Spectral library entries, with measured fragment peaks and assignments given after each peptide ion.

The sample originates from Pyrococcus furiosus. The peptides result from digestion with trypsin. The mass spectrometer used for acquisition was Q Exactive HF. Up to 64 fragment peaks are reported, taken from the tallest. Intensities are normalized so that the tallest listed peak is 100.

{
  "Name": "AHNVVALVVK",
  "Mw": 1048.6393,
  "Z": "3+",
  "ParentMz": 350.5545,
  "mzs": [110.072,123.096,129.102,130.086,139.032,143.094,147.113,157.134,171.150,185.138,197.614,206.686,209.104,210.036,213.161,238.108,246.181,247.161,273.026,284.198,323.147,332.091,345.251,394.222,422.215,529.374],
  "intensities": [1,1,3,2,100,1,4,2,1,4,1,4,7,3,1,2,4,1,1,3,8,1,2,2,5,2],
  "annotation": ["imm H","","y1-H2O","y1-NH3","","","y1","","","","","","b2","","","","y2","","","int VAL","b3","","y3","a4","b4","y5"]
}
Reliability: 0.99

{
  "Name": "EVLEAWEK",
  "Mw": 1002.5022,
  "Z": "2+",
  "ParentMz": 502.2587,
  "mzs": [110.072,112.087,120.081,129.102,130.081,136.076,138.266,147.113,159.092,165.055,167.056,175.120,183.113,201.124,205.265,215.138,227.136,229.119,236.126,240.135,243.134,258.147,259.850,263.090,276.156,281.160,286.104,288.203,299.064,346.404,373.688,438.213,462.237,484.237,493.727,533.270,644.312,662.314,775.395],
  "intensities": [19,5,7,37,13,22,4,21,10,5,5,46,28,57,100,5,4,7,5,7,19,7,3,64,23,5,7,6,8,4,19,7,9,4,17,30,9,21,19],
  "annotation": ["","","","y1-H2O","","","","y1","imm W","","","","","a2","","","","b2","","","","y2-H2O","","","y2","","","","","","","","y3","","","y4","y5-H2O","y5","y6"]
}
Reliability: 0.99

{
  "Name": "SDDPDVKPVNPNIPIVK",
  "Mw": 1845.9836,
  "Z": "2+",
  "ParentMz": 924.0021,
  "mzs": [120.924,129.103,145.665,147.113,163.853,166.923,179.431,183.149,211.145,213.087,228.172,246.182,284.162,311.173,312.157,318.094,328.114,399.195,402.808,434.835,440.250,456.319,522.268,530.171,609.878,618.317,629.246,635.351,731.389,758.059,763.444,765.457,780.503,894.559,1037.999,1067.485,1090.663,1218.752,1391.654],
  "intensities": [6,48,6,10,8,7,7,14,39,55,8,45,6,15,32,24,15,7,8,9,14,100,11,12,9,8,38,15,14,8,7,11,23,10,7,7,62,11,9],
  "annotation": ["","y1-H2O","","y1","","","","int IP-CO","int IP","int DP","y2-H2O","y2","","int PVN","int PDV","b3","int DDP","","","","int PDVK","y4","int PVNPN","b5","y11(2+)","","b6","int PVNPNI","","","","y14(2+)","y7","y8","","b10","y10","y11","b13"]
}
Reliability: 0.99

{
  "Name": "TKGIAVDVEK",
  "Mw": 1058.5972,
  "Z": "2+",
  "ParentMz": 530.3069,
  "mzs": [129.102,141.528,147.113,152.082,158.966,206.769,230.150,242.149,276.156,327.200,375.226,479.782,490.247,660.355,830.459],
  "intensities": [100,3,4,3,3,51,8,6,4,4,8,3,5,7,28],
  "annotation": ["y1-H2O","","y1","","","","b2","int GIA","y2","","y3","y9(2+)","y4","y6","y8"]
}
Reliability: 0.99